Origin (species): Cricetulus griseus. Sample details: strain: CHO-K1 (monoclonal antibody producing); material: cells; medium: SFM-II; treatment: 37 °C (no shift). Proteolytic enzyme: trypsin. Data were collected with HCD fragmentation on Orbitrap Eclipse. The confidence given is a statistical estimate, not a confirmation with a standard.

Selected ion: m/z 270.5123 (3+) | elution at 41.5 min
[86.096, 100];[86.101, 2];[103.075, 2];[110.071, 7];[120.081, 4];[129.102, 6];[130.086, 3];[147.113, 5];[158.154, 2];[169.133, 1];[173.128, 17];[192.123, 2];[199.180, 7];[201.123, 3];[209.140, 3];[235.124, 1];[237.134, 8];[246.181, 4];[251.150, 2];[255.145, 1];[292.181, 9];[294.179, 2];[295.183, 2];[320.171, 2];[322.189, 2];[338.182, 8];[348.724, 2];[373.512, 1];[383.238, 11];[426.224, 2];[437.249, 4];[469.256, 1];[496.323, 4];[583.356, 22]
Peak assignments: 147.11 y1 +K, 246.18 y2 +V, 383.24 y3 +H, 192.12 y3²⁺, 496.32 y4 +I, 583.36 y5 +S, 292.18 y5²⁺, 348.72 y6²⁺ +I, 129.10 y1-H2O, 130.09 y1-NH3, 199.18 a2, 173.13 int(IS-CO), 201.12 int(IS), 209.14 int(HV-CO), 237.13 int(HV), 251.15 int(IH), 320.17 int(SIH-H2O), 338.18 int(SIH), 437.25 int(SIHV), 86.10 L/I immonium, 110.07 H immonium
Peptide candidates:
* LISIHVK, probability 98%
Modifications: none | Elemental formula: C38H68N10O9 | Mass error: -2.5 ppm | Bonds covered: 6 of 6 | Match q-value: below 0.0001